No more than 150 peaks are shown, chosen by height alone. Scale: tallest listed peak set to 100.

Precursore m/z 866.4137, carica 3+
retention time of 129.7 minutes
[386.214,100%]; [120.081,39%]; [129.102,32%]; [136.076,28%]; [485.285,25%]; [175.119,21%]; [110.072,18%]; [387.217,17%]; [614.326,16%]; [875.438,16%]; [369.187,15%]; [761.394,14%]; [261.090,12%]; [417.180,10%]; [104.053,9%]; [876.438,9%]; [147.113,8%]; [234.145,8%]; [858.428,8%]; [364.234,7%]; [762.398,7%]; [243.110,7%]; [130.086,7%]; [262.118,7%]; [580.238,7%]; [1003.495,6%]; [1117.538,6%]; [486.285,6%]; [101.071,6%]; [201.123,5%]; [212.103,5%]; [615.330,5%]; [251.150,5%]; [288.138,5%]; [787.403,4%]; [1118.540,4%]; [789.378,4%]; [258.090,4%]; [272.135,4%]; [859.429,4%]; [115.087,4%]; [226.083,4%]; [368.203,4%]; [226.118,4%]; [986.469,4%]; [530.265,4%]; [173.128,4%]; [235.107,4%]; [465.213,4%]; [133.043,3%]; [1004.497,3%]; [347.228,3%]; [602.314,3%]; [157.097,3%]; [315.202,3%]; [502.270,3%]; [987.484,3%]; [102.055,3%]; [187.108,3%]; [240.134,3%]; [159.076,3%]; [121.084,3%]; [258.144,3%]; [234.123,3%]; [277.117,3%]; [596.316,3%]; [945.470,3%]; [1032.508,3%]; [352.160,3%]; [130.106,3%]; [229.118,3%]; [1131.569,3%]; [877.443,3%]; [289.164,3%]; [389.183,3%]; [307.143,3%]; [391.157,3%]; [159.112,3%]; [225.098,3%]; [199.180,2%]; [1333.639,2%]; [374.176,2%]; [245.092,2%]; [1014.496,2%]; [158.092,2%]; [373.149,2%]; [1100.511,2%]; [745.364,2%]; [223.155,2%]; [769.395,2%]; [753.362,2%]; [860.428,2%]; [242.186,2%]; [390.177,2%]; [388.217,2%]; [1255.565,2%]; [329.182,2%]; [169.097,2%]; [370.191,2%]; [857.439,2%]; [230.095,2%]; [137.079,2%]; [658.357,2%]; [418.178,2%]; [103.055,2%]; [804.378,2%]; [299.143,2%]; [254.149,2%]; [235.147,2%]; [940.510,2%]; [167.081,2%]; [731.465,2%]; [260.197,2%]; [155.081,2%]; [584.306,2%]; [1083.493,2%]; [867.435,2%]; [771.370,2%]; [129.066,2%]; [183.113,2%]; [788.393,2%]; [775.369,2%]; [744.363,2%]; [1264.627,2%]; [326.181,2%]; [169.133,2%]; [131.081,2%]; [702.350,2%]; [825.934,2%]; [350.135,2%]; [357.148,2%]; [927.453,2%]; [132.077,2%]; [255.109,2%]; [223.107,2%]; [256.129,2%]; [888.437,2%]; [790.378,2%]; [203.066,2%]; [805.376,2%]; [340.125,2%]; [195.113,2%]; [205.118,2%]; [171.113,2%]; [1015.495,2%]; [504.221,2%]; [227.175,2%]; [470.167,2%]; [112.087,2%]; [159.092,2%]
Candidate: GVMEIKEASSVSDFNQNFEVPNR [confident]
Theoretical neutral mass: 2596.2228 Da | Share of listed intensity explained: 67% | Bond coverage: 19 of 22 | From protein: Myeloid cell nuclear differentiation antigen (MNDA, P41218) | Position in protein: 276-298 | Taxon: Homo sapiens | Measured neutral mass: 2596.219 Da | Order not shown by the fragments: G1-V2, A8-S9, S12-D13
Fragment matches:
101.071	immonium Q
102.055	immonium E
104.053	immonium M
112.087	immonium R-NH3
120.081	immonium F
121.084	immonium F isotope
129.102	a2+
130.106	a2+ isotope
131.081	internal-AS-CO
157.097	b2+
158.092	y1-NH3+
159.076	internal-AS
159.112	internal-SV-CO
169.097	internal-SV-H2O
175.119	y1+
187.108	internal-SV
201.123	internal-EV-CO
203.066	internal-SD
212.103	internal-PN
229.118	internal-EV
234.123	internal-FN-CO
240.134	internal-KE-H2O
242.186	internal-IK
243.110	internal-NQ
258.144	internal-KE
261.090	internal-ME
262.118	internal-FN
272.135	y2-NH3+
277.117	internal-FE
288.138	b3+
289.164	y2+
329.182	internal-KEA
350.135	internal-SDF
368.203	y3-H2O+
369.187	y3-NH3+
370.191	y3-NH3+ isotope
374.176	internal-MEI
386.214	y3+
387.217	y3+ isotope
388.217	y3+ 2nd isotope
389.183	a4+
390.177	internal-FNQ
417.180	b4+
485.285	y4+
486.285	y4+ isotope
502.270	a5+
504.221	internal-FNQN
530.265	b5+
596.316	y5-H2O+
614.326	y5+
615.330	y5+ isotope
658.357	b6+
744.363	y6-NH3+
761.394	y6+
762.398	y6+ isotope
769.395	b7-H2O+
787.403	b7+
875.438	y7+
876.438	y7+ isotope
877.443	y7+ 2nd isotope
927.453	b9-H2O+
945.470	b9+
986.469	y8-NH3+
1003.495	y8+
1004.497	y8+ isotope
1014.496	b10-H2O+
1015.495	b10-H2O+ isotope
1032.508	b10+
1100.511	y9-NH3+
1117.538	y9+
1118.540	y9+ isotope
1131.569	b11+
1333.639	b13+

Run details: Taxonomy: Homo sapiens. Sample conditions: material: peripheral blood mononuclear cells; treatment: inflammatory stimulation plus dexamethasone; extract: nuclear proteins; method: Q Exactive LC-MS/MS. Digestion enzyme: trypsin. Fragmentation used: HCD.